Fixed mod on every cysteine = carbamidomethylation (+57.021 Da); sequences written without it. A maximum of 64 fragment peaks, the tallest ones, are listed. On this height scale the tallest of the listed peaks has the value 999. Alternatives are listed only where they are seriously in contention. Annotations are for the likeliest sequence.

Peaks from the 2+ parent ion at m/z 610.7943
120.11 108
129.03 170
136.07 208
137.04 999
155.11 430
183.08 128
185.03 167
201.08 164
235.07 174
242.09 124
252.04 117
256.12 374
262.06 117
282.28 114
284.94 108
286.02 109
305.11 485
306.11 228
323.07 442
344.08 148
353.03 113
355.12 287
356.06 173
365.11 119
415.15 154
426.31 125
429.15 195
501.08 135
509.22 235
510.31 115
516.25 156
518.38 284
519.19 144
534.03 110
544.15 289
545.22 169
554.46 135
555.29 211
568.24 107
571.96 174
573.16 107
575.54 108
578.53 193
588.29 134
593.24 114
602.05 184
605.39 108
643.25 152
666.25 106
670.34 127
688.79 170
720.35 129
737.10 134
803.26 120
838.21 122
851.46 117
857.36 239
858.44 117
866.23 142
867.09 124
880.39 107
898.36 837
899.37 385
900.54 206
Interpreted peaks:
  155.11 y(1)
  256.12 y(2)
  355.12 y(3)
  555.29 y(5)
  670.34 y(6)
  898.36 y(8)
  518.38 y(9)^2
  323.07 b(3)
  666.25 b(6)
  866.23 b(8)
  137.04 y(1)-18
  880.39 y(8)-18
  305.11 b(3)-18
  899.37 y(8) isotope
Potential peptides:
  ANHPMDAEVTK[Label:13C(6)15N(2)] (prob. 99%)
PTMs: a heavy SILAC label on K11; Chemical formula: C44[13C]6H81N13[15N]2O18S; Theoretical neutral mass: 1219.5747 Da; Source protein: AP-2 complex subunit alpha-1 (AP2A1, O95782); Location: 895-905; Neutral mass: 1219.574 Da

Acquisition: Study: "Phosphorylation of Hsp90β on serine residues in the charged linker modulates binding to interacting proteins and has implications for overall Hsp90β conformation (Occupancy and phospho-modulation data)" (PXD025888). Sample organism: Homo sapiens. Acquisition was done on Orbitrap Fusion. Fragments were measured at unit resolution, so match them within 0.5 m/z.